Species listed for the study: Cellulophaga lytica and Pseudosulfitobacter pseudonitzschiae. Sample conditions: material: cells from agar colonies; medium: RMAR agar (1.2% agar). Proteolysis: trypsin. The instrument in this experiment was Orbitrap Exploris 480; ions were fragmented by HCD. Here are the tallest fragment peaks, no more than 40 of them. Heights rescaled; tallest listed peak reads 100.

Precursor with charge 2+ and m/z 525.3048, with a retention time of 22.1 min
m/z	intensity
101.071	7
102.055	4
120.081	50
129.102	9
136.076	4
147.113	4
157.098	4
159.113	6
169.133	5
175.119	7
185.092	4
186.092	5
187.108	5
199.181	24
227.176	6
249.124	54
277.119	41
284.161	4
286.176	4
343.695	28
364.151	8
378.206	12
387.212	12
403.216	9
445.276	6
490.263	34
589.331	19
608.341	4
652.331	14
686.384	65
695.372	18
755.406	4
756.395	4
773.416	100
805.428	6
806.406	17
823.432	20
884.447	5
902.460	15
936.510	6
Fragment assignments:
- y1 +K, 147.113
- y4 +GLQ, 445.276
- y5 +Y, 608.341
- y6 +S, 695.372
- y7 +Q, 823.432
- y8 +L, 936.510
- b2 +LL, 227.176
- y1-H2O, 129.102
- y7-H2O, 805.428
- y7-NH3, 806.406
- y7-H2O 2+, 403.216
- a2, 199.181
- imm. Q, 101.071
- imm. Y, 136.076
Leading candidate: LLQSYGLQK (0.99)
Modified residues: none
Error: +3.2 ppm
Explained intensity: 22%
Bond coverage: 6 of 8
Protein: peptidoglycan glycosyltransferase (Celly_1119, F0RFJ9)
Location: 410-418
Protein's organism: Cellulophaga lytica
Precursor neutral mass: 1048.595 Da
Stretches of unproven order: G6-Q8